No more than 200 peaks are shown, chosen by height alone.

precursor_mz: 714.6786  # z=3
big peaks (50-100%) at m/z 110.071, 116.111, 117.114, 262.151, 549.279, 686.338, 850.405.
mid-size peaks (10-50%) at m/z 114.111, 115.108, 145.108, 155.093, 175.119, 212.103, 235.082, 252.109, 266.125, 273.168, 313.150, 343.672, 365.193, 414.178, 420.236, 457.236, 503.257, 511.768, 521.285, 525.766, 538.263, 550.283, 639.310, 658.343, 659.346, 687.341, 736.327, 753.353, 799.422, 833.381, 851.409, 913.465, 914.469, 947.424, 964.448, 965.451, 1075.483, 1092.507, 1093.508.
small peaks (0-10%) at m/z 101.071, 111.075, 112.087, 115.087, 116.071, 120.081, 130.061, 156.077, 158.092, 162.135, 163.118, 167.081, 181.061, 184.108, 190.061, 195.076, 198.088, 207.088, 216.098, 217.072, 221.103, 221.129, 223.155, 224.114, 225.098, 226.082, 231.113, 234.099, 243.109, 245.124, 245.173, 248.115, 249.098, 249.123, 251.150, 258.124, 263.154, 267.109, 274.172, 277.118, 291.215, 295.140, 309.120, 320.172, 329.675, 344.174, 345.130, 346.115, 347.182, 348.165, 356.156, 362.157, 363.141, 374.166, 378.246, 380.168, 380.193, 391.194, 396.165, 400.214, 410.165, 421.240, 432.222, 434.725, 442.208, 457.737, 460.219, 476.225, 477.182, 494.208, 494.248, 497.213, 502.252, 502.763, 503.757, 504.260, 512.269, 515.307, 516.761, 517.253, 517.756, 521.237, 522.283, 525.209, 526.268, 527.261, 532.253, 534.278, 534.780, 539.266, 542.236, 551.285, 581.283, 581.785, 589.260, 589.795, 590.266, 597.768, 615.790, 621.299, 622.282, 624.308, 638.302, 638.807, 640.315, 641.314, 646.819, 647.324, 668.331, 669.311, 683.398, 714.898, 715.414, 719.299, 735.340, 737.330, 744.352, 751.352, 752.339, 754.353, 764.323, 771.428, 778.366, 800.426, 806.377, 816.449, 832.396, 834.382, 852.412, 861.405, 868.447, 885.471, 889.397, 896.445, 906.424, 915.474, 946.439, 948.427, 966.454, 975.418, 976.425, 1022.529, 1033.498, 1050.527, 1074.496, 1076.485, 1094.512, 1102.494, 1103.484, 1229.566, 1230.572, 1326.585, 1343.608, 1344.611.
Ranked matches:
1. [+144.1021]-QFEHLNHQNPNTFESR (confidence 0.99)
Elemental formula: C90[13C]3H136N29[15N]O29
Precursor mass error: -1.0 ppm
Explained intensity: 83%
Bond coverage: 15 of 15
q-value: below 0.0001
Peak labels: 101.071 immonium Q, 110.071 immonium H, 111.075 immonium H iso1, 112.087 immonium R-NH3, 114.111 reporter ion, 115.108 reporter ion, 116.111 reporter ion, 117.114 reporter ion, 120.081 immonium F, 145.108 tag ion, 158.092 y1-NH3, 175.119 y1, 184.108 internal NP-CO, 198.088 internal NT-H2O, 212.103 internal NP, 216.098 internal NT, 221.129 internal TF-CO, 223.155 internal HL-CO, 224.114 internal NH-CO, 231.113 internal TF-H2O, 243.109 internal QN, 245.124 y2-NH3, 245.173 a1, 249.098 internal EH-H2O, 249.123 internal TF, 251.150 internal HL, 252.109 internal NH, 262.151 y2, 263.154 y2 iso1, 266.125 internal HQ, 267.109 internal EH, 273.168 b1, 274.172 b1 iso1, 277.118 internal FE, 295.140 internal PNT-H2O, 313.150 internal PNT, 343.672 b4++, 344.174 b4++ iso1, 365.193 internal HLN, 374.166 y3-NH3, 380.168 internal NHQ, 380.193 internal EHL, 391.194 y3, 396.165 internal FEH-H2O, 400.214 b5++, 414.178 internal FEH, 420.236 b2, 421.240 b2 iso1, 457.236 b6++, 457.737 b6++ iso1, 460.219 internal PNTF, 494.208 internal NHQN, 502.252 internal HLNH, 516.761 b7-H2O++, 517.253 b7-NH3++, 517.756 b7-NH3++ iso1, 521.237 y4-NH3, 521.285 a3, 525.766 b7++, 526.268 b7++ iso1, 527.261 internal FEHL, 532.253 b3-NH3, 538.263 y4, 539.266 y4 iso1, 549.279 b3, 550.283 b3 iso1, 551.285 b3 iso2, 581.283 b8-NH3++, 581.785 b8-NH3++ iso1, 589.260 internal PNTFE, 589.795 b8++, 590.266 internal PNTFE iso1, 621.299 y5-H2O, 622.282 y5-NH3, 638.302 b9-NH3++, 638.807 b9-NH3++ iso1, 639.310 y5, 640.315 y5 iso1, 646.819 b9++, 647.324 b9++ iso1, 658.343 a4, 659.346 a4 iso1, 668.331 b4-H2O, 669.311 b4-NH3, 686.338 b4, 687.341 b4 iso1, 735.340 y6-H2O, 736.327 y6-NH3, 737.330 y6-NH3 iso1, 753.353 y6, 754.353 y6 iso1, 771.428 a5, 799.422 b5, 800.426 b5 iso1, 832.396 y7-H2O, 833.381 y7-NH3, 834.382 y7-NH3 iso1, 850.405 y7, 851.409 y7 iso1, 852.412 y7 iso2, 885.471 a6, 896.445 b6-NH3, 913.465 b6, 914.469 b6 iso1, 915.474 b6 iso2, 946.439 y8-H2O, 947.424 y8-NH3, 948.427 y8-NH3 iso1, 964.448 y8, 965.451 y8 iso1, 966.454 y8 iso2, 1022.529 a7, 1033.498 b7-NH3, 1050.527 b7, 1074.496 y9-H2O, 1075.483 y9-NH3, 1076.485 y9-NH3 iso1, 1092.507 y9, 1093.508 y9 iso1, 1094.512 y9 iso2, 1229.566 y10, 1230.572 y10 iso1, 1326.585 y11-NH3, 1343.608 y11, 1344.611 y11 iso1

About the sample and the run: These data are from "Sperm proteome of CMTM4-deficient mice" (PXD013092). The sample comes from Mus musculus. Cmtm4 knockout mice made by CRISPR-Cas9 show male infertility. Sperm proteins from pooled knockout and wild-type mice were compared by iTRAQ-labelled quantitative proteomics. The sample: material: sperm; itraq mix: Cmtm4 knockout and wild type. Proteolysis was carried out with trypsin. Instrument for these spectra: Q Exactive.